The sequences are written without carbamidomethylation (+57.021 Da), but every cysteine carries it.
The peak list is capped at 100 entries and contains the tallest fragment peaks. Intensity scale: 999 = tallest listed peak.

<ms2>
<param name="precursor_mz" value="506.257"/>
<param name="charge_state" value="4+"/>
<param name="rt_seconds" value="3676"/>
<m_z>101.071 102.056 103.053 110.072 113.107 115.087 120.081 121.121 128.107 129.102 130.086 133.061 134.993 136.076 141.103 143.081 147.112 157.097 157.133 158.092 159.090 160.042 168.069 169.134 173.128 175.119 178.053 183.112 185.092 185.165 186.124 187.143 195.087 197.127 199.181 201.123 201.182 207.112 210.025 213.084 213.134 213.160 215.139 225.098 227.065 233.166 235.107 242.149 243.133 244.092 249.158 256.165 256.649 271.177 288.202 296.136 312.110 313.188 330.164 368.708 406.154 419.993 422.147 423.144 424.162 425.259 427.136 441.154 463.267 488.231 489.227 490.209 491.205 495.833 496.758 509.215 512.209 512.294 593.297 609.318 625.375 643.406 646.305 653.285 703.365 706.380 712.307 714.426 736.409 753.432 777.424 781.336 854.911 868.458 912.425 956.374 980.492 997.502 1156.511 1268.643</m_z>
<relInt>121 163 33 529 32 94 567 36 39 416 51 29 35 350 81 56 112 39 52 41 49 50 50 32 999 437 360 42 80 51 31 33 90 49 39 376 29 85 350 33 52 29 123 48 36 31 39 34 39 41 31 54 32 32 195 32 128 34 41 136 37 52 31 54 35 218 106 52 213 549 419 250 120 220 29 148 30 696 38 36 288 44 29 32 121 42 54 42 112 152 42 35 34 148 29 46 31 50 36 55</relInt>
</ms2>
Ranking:
* (carb)-ISIEMHGTLEDQLSHLR 99%
Modified residues: carbamylation on the N-terminus
Theoretical neutral mass: 2021.0000 Da
Cleavages seen: 12 of 16
From protein: Alpha-actinin-1 (ACTN1, P12814)
Residues: 656-672
Species: Homo sapiens
Residues whose order the peaks leave open: S2-M5, G7-T8
Annotation: {"101.071": "immonium Q", "102.056": "immonium E", "110.072": "immonium H", "129.102": "a1", "157.097": "b1", "158.092": "y1-NH3", "175.119": "y1", "213.134": "y3++", "256.649": "y4++", "271.177": "y2-NH3", "288.202": "y2", "296.136": "int HGT", "313.188": "y5++", "330.164": "int SIE", "368.708": "y6-NH3++", "425.259": "y3", "512.294": "y4", "625.375": "y5", "703.365": "y12++", "736.409": "y6-NH3", "753.432": "y6", "868.458": "y7", "912.425": "b8", "997.502": "y8", "1268.643": "y11"}

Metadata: The material is from Homo sapiens. Protease for the digest: trypsin. Precursor fragmentation: HCD.